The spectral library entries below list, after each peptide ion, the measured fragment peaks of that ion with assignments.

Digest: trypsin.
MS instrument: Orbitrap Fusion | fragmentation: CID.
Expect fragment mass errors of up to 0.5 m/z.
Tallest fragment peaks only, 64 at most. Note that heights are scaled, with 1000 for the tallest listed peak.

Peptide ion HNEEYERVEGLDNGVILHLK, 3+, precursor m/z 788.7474
1114.4 <1000> y(19)++; 1057.6 <954>; 985.2 <908>; 928.3 <788> y(16)++ or b(16)++; 871.7 <623> b(15)++; 736.5 <546> b(12)++;
1115.2 <538>; 777.6 <529>; 740.4 <464> b(19)+++; 593.9 <453> b(9)++; 893.5 <407> y(8)+; 1053.7 <391>;
702.4 <374> b(18)+++; 822.1 <338> b(14)++; 984.3 <323> b(17)++; 746.3 <309>; 727.8 <298>; 1058.4 <297>;
703.3 <261>; 623.5 <245> y(5)+; 770.6 <241>; 1105.8 <214>; 920.7 <212>; 929.2 <209>;
894.6 <202> y(8)+ 13C; 780.6 <201>; 762.6 <196> y(7)-NH3+; 1336.6 <194>; 1178.7 <191> y(11)+; 767.1 <186>;
756.9 <185>; 731.4 <184>; 993.5 <183>; 1119.8 <177>; 992.5 <174> y(17)++; 919.8 <174>;
779.7 <172> y(7)+; 397.2 <162> y(3)+; 696.9 <161>; 679.1 <161> b(11)++; 622.7 <157> b(10)++; 1039.1 <149>;
510.3 <143> b(4)+ or y(4)+; 1049.4 <142>; 737.5 <139>; 872.7 <135>; 918.7 <135>; 814.2 <134>;
704.0 <130> y(13)++; 1041.7 <130>; 624.4 <128> y(5)+ 13C; 693.2 <128>; 773.8 <126>; 364.2 <126> b(3)-NH3+;
967.9 <126>; 1048.4 <124>; 745.1 <122>; 803.0 <121>; 252.0 <119> b(2)+; 1040.4 <115>;
1008.6 <113> y(9)+; 480.1 <113> b(7)++; 669.3 <111>; 562.6 <108>
Probability: 0.95

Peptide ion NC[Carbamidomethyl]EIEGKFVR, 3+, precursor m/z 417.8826
489.4 <1000> y(8)++; 409.2 <827>; 508.5 <798>; 548.4 <757>; 400.0 <673>; 406.6 <533>;
424.8 <518> y(7)++; 408.1 <506>; 392.5 <455>; 376.1 <438> a(3)+; 303.7 <415> y(5)++; 569.5 <403> y(9)++;
574.4 <370>; 396.4 <369>; 586.3 <309>; 339.4 <288>; 384.6 <285>; 402.4 <284>;
382.1 <282>; 528.2 <279>; 480.3 <276>; 409.9 <262>; 458.2 <251>; 223.2 <233>;
517.3 <220> b(4)+; 368.4 <220> y(6)++; 502.4 <215>; 461.0 <214>; 328.1 <210>; 400.8 <206>;
503.2 <199>; 398.5 <198>; 397.5 <191>; 405.5 <181>; 359.3 <176>; 509.3 <168>;
606.2 <164> y(5)+; 296.0 <159>; 379.9 <159>; 459.2 <157>; 399.2 <152>; 492.0 <146>;
411.9 <144>; 175.1 <142> y(1)+; 533.1 <135>; 313.3 <135>; 395.1 <135>; 500.2 <134>;
274.5 <131>; 565.4 <125>; 275.1 <124>; 431.9 <121>; 505.3 <121>; 591.3 <116>;
251.1 <115>; 519.7 <114>; 388.5 <109>; 129.4 <109>; 374.3 <107>; 308.1 <106>;
549.3 <105>; 272.3 <104>; 386.3 <104>; 536.3 <102>
Probability: 0.99